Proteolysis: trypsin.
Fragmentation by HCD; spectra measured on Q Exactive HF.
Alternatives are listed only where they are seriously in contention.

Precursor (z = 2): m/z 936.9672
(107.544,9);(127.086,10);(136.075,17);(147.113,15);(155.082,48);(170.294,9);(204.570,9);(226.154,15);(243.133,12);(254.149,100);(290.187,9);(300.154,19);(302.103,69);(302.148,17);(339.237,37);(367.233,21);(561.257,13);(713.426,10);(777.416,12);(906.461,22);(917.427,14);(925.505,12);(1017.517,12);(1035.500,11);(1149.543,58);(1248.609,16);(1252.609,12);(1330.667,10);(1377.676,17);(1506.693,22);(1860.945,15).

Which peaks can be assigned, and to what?
- 127.086: a2
- 147.113: y1
- 155.082: b2
- 226.154: a3
- 243.133: IE internal
- 254.149: b3
- 300.154: DAI internal
- 339.237: a4
- 367.233: b4
- 777.416: y7
- 906.461: y8
- 1035.500: y9
- 1149.543: y10
- 1248.609: y11
- 1506.693: y13

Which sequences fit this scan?
GPVIEEVNEEALM[Oxidation]DAIK
Match probability: 0.99

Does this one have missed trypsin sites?
There are none.